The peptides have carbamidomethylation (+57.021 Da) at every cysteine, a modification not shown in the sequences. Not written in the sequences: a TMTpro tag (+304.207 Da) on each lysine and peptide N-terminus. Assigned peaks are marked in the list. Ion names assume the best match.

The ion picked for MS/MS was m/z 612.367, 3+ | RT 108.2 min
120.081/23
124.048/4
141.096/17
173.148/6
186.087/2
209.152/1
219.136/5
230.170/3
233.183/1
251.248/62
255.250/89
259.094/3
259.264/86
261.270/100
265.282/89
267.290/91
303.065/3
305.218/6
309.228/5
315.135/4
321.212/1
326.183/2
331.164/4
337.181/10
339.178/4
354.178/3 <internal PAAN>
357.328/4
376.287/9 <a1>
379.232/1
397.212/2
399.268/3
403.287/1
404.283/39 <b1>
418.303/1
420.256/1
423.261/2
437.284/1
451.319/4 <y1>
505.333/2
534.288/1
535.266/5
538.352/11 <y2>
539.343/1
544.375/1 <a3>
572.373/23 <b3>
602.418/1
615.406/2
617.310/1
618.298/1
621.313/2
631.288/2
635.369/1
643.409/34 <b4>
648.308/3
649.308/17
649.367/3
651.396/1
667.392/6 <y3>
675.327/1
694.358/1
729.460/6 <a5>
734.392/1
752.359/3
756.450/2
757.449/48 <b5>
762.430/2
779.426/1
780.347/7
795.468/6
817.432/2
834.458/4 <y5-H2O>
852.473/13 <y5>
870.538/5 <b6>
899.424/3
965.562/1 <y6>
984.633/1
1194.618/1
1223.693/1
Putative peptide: VPAANILGQESK
Est. probability: 99%
Mods: only the fixed ones
Theoretical neutral mass: 1834.0809 Da
Share of listed intensity explained: 22%
Bonds covered: 9 of 11
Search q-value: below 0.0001
Protein's organism: Cricetulus griseus
Measured neutral mass: 1834.079 Da

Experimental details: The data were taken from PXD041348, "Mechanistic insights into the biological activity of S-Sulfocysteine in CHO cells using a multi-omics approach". Sampled organism(s): Cricetulus griseus. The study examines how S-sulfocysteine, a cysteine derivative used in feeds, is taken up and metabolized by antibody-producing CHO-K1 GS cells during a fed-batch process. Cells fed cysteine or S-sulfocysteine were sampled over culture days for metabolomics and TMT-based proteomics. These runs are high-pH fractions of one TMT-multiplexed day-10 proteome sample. Conditions of this sample: run type: fraction series; strain: CHO-K1 GS; material: cells; extract: tryptic peptides, high pH reversed-phase fraction; fraction: fraction 3. The digest was prepared with trypsin. MS used: timsTOF Pro.